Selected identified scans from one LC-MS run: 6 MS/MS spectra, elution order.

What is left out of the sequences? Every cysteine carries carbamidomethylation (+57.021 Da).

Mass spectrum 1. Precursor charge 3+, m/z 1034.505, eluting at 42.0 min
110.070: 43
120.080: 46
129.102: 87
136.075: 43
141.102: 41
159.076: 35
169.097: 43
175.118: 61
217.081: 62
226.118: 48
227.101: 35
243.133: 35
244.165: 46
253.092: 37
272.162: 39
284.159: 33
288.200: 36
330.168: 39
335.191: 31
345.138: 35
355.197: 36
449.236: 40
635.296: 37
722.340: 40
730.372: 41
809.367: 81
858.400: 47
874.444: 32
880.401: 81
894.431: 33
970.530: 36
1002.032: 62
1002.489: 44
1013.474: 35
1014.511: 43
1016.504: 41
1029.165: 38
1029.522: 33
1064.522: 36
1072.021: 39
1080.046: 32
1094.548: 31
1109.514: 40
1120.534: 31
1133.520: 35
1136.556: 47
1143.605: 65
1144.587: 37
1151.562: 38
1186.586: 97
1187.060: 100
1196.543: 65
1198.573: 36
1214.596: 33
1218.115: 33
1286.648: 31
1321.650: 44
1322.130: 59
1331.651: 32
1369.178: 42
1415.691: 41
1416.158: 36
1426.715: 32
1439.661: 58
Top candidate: TGLTSGNVTENLQAYIDKSTQASSGENSTK
Confidence: 0.99
Other candidates: -
Chemical formula: C127H209N37O53
Fragment annotation:
mz,ion
129.102,y1-18
136.075,Imm-Y
159.076,b2
244.165,a3
272.162,b3
330.168,internal VTE
335.191,y3
355.197,b4-18
449.236,y4
635.296,y6
722.340,y7
730.372,b8
809.367,y8
858.400,y16(2+)
880.401,y9
1014.511,y19(2+)
1109.514,y11
1186.586,y22(2+)
1196.543,y12
1321.650,y25(2+)
1415.691,y27(2+)
1439.661,y14

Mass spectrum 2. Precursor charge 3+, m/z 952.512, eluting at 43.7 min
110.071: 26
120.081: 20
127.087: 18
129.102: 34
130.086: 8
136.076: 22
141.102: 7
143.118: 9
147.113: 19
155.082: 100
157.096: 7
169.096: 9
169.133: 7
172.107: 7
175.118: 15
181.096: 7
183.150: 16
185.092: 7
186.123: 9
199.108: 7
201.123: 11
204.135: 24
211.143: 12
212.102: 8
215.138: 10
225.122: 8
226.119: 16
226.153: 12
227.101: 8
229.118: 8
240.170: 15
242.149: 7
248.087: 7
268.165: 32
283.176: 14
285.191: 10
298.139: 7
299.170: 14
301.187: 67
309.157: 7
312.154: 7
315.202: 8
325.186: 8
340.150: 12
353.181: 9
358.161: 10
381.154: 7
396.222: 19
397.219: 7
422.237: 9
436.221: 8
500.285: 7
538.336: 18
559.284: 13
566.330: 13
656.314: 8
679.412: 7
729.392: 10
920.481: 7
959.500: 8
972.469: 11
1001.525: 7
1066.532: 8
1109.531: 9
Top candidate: PGIPGLQGLLGPKGIQGYHGADGISGNPGK
Confidence: 0.90
Other candidates: -
Chemical formula: C127H203N37O38
Fragment annotation:
mz,ion
110.071,Imm-H
127.087,a2
129.102,y1-18
130.086,y1-17
136.076,Imm-Y
147.113,y1
155.082,b2
183.150,internal IP-28
186.123,y2-18
201.123,internal IS
204.135,y2
211.143,internal IP
212.102,internal NP
226.153,internal PK
240.170,a3
242.149,internal LQ
268.165,b3
283.176,y3-18
299.170,internal GLQ
301.187,y3
325.186,internal GIPG
381.154,internal HGAD
396.222,internal PGLQ
397.219,y4-18
422.237,b5
559.284,y6
566.330,internal PGLQGL
656.314,y14-18(2+)
729.392,y8
972.469,y11
1109.531,y12

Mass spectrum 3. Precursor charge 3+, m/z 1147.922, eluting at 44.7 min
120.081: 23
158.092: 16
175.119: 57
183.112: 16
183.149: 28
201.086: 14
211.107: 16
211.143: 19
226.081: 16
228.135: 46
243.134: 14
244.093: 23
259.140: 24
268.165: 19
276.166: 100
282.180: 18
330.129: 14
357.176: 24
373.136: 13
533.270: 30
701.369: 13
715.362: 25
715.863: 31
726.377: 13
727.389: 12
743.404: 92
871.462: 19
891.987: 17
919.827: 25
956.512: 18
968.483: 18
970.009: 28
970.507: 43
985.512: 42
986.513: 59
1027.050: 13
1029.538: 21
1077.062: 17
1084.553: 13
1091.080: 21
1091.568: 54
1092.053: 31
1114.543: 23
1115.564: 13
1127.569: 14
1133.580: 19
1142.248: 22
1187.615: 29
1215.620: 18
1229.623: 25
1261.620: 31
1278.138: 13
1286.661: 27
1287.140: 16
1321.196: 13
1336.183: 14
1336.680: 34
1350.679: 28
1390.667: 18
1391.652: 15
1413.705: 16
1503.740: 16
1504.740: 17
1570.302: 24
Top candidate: LNEEAEVQRGFRPIAVELEFENQPLGAETR
Confidence: 0.90
Other candidates: -
Chemical formula: C150H237N43O50
Fragment annotation:
mz,ion
120.081,Imm-F
158.092,y1-17
175.119,y1
183.149,internal PI-28
201.086,internal EA
211.107,b2-17
211.143,internal PI
226.081,internal NE-18
228.135,b2
243.134,internal EL
244.093,internal NE
259.140,y2-17
268.165,internal PLG
276.166,y2
282.180,internal PIA
330.129,internal EEA
357.176,b3
373.136,internal NEE
533.270,y5
715.362,b12(2+)
715.863,b12(2+) iso1
726.377,y7-17
743.404,y7
871.462,y8
968.483,y9-17
970.009,b17(2+)
970.507,b17(2+) iso1
985.512,y9
1091.080,b19(2+)
1114.543,y10
1142.248,parent-17(3+)
1261.620,y11
1390.667,y12
1503.740,y13
1504.740,y13 iso1

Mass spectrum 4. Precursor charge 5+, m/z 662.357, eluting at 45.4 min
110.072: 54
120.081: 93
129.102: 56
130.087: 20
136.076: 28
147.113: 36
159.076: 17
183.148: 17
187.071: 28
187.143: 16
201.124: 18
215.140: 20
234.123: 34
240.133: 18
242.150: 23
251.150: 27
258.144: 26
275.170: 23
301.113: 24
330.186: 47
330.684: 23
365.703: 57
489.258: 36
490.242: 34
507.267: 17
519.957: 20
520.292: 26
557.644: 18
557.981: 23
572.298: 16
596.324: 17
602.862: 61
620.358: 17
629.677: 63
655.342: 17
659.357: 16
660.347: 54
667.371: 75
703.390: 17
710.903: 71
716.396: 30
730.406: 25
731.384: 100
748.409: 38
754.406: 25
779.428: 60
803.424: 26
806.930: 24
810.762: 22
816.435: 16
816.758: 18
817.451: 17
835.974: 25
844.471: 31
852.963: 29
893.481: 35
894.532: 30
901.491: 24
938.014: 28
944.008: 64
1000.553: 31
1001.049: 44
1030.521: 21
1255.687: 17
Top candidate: QQLHLGALGENFLTDLHSEPGRPPLAQIQK
Confidence: 0.99
Other candidates: -
Chemical formula: C147H235N43O44
Fragment annotation:
mz,ion
110.072,Imm-H
120.081,Imm-F
129.102,y1-18
130.087,y1-17
147.113,y1
159.076,internal GE-28
187.071,internal GE
187.143,internal LT-28
215.140,internal LT
242.150,internal QL
251.150,internal LH
258.144,y2-17
275.170,y2
301.113,internal GEN
330.186,b6-18(2+)
365.703,b7-18(2+)
489.258,b4-18
490.242,b4-17
507.267,b4
519.957,y14(3+)
520.292,y14(3+) iso1
557.644,y15(3+)
557.981,y15(3+) iso1
572.298,b11-18(2+)
602.862,y11(2+)
620.358,b5
629.677,y17(3+)
659.357,b6-18
660.347,b6-17
667.371,y12(2+)
710.903,y13(2+)
716.396,y19(3+)
730.406,b7-18
731.384,b7-17
748.409,b7
754.406,y20(3+)
779.428,y14(2+)
816.435,y22(3+)
835.974,y15(2+)
844.471,b8-17
893.481,y16(2+)
894.532,y8
901.491,b9-17
944.008,y17(2+)
1000.553,y18(2+)
1001.049,y18(2+) iso1
1030.521,b10-17

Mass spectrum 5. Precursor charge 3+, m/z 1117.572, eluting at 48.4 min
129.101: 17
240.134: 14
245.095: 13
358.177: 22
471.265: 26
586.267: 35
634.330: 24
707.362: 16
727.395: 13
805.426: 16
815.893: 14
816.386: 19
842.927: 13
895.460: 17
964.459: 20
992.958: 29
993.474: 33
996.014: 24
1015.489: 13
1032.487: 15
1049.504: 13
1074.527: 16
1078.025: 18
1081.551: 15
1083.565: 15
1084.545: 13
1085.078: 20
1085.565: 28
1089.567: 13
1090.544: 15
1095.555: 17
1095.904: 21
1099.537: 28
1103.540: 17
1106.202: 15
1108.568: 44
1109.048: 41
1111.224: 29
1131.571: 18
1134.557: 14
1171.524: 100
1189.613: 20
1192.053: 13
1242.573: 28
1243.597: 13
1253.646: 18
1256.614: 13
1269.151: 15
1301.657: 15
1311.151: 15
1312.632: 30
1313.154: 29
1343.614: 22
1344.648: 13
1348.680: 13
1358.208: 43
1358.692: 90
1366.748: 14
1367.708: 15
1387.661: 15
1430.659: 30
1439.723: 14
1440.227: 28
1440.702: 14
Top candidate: EKLQEVLQDLGLGPEASLSTAPSCHQQTWK
Confidence: 0.90
Other candidates: -
Chemical formula: C145H232N40O49S
Fragment annotation:
mz,ion
129.101,y1-18
240.134,b2-18
586.267,y9(2+)
727.395,b6
815.893,y14(2+)
895.460,b17-18(2+)
964.459,y17(2+)
992.958,y18(2+)
996.014,b19-17(2+)
1049.504,y19(2+)
1078.025,y20(2+)
1081.551,b21-18(2+)
1083.565,b9
1134.557,y21(2+)
1171.524,y9
1192.053,y22(2+)
1242.573,y10
1253.646,b24-18(2+)
1312.632,y24(2+)
1343.614,y11
1366.748,b12
1430.659,y12

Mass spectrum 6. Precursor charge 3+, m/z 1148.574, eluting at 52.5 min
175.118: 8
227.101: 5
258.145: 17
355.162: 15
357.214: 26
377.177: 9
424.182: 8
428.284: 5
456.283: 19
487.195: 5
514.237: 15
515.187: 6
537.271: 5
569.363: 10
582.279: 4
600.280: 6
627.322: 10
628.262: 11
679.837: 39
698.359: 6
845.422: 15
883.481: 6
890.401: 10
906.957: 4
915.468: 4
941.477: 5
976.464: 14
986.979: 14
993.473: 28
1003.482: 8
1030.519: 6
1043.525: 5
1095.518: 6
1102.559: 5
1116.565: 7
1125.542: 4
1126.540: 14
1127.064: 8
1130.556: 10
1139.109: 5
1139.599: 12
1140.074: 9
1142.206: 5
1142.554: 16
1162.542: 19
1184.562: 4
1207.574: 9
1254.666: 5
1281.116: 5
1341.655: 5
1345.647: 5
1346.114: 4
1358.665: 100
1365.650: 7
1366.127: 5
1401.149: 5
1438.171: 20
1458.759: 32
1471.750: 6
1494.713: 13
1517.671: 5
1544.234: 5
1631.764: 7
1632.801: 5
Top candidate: SGLVVLGQEKQDGFPEQCIPVWMFALHSDR
Confidence: 0.99
Other candidates: -
Chemical formula: C154H235N41O45S2
Fragment annotation:
mz,ion
175.118,y1
227.101,internal PE
258.145,b3
355.162,internal PEQ
357.214,b4
377.177,y3
428.284,a5
456.283,b5
514.237,y4
569.363,b6
627.322,y5
679.837,y11(2+)
698.359,y6
845.422,y7
883.481,b9
906.957,b17(2+)
976.464,y8
986.979,b18(2+)
993.473,y16(2+)
1043.525,b19(2+)
1095.518,y18(2+)
1142.554,parent-18(3+)
1162.542,y9
1254.666,b12
1281.116,y21(2+)
1341.655,y11-17
1345.647,y22(2+)
1358.665,y11
1401.149,y23-17(2+)
1438.171,y24(2+)
1458.759,b14
1471.750,y12
1494.713,y25(2+)
1544.234,y26(2+)
1631.764,y13

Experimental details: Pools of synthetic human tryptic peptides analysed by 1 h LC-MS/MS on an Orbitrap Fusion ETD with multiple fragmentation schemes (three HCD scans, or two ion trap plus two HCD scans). Sample conditions: run type: standard. Note that fragmentation was by HCD. Origin: chemical peptide synthesis.